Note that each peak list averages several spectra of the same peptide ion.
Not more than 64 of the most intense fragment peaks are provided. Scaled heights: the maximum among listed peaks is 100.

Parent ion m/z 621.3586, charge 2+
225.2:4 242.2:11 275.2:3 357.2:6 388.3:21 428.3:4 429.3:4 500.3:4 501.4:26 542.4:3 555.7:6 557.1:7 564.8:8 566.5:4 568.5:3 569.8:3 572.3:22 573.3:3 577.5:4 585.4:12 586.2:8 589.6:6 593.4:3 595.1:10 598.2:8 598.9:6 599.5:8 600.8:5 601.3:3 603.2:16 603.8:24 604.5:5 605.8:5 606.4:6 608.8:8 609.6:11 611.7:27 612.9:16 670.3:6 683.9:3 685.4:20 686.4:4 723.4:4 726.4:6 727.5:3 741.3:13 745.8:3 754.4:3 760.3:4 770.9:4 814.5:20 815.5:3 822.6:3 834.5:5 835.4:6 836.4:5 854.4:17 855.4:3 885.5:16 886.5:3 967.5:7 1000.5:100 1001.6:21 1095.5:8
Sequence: IQDAELAILQK
Conf.: 99%
PTMs: none | Molecular formula: C55H96N14O18 | Theoretical neutral mass: 1240.7027 Da | Bonds covered: 10 of 10 | Taxon: Schizosaccharomyces pombe | Residues whose order the peaks leave open: none
Annotated peaks: 225.2 -> b2-NH3; 242.2 -> b2; 275.2 -> y2; 357.2 -> b3; 388.3 -> y3; 428.3 -> b4; 501.4 -> y4; 564.8 -> y10++; 572.3 -> y5; 573.3 -> y5 13C; 670.3 -> b6; 685.4 -> y6; 686.4 -> y6 13C; 723.4 -> b7-H2O; 741.3 -> b7; 814.5 -> y7; 815.5 -> y7 13C; 854.4 -> b8; 855.4 -> b8 13C; 885.5 -> y8; 886.5 -> y8 13C; 967.5 -> b9; 1000.5 -> y9; 1001.6 -> y9 13C; 1095.5 -> b10

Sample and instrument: Origin (species): Schizosaccharomyces pombe. The peptide ions were fragmented by CID. Fragment masses are of low resolution, good to about 0.5 m/z.